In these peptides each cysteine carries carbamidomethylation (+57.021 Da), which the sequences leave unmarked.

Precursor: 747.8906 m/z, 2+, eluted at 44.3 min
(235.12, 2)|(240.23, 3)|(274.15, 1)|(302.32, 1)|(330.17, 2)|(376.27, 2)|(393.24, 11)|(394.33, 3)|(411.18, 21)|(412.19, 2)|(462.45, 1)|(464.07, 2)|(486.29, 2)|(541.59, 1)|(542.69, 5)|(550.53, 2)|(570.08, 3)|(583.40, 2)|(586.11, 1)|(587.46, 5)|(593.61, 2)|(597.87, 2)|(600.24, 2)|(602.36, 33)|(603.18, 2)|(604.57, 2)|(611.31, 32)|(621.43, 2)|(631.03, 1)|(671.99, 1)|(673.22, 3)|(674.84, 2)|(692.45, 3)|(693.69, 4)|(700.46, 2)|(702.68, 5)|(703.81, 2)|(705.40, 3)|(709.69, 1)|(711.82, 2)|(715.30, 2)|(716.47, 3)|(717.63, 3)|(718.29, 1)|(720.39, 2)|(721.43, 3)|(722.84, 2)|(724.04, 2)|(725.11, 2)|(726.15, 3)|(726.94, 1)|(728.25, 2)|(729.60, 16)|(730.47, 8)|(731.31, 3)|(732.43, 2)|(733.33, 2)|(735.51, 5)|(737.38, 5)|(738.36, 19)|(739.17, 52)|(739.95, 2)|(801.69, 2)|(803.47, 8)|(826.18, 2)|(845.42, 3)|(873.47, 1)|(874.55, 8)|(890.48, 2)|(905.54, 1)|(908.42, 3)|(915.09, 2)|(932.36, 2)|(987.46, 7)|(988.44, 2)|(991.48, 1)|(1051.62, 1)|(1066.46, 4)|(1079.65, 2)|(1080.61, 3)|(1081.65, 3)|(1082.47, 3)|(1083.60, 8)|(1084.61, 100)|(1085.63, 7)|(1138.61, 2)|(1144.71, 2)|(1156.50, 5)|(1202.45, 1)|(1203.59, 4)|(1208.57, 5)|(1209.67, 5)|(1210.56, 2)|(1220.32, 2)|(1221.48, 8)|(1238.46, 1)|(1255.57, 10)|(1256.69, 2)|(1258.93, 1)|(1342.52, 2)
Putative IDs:
- CLHPLASETFVSK(+6.02) | 0.99
Modified residues: a heavy SILAC label on K13
Theoretical neutral mass: 1493.7644 Da
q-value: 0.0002
Protein's organism: Mus musculus
Observed mass: 1493.767 Da
Fragment matches:
- 240.23: y2
- 393.24: b3-H2O or y7-H2O^2
- 411.18: b3
- 412.19: b3+i
- 587.46: y5
- 602.36: y11-H2O^2
- 611.31: y11^2
- 621.43: b5
- 692.45: b6
- 716.47: y6
- 739.17: precursor-H2O^2
- 803.47: y7
- 874.55: y8
- 890.48: b8-H2O
- 908.42: b8
- 987.46: y9
- 988.44: y9+i
- 1084.61: y10
- 1085.63: y10+i
- 1156.50: b10
- 1203.59: y11-H2O
- 1221.48: y11
- 1255.57: b11
- 1256.69: b11+i

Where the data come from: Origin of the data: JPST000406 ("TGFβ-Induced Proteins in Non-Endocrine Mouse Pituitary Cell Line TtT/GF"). Sampled organism(s): Mus musculus. Recorded for this sample: strain: TtT/GF; material: cultured cells; silac mix: vehicle (light) and TGFβ (heavy); fraction: fraction 13. Proteins were cut into peptides with trypsin. The instrument was LTQ Orbitrap. MS2 resolution: low (0.5 m/z tolerance).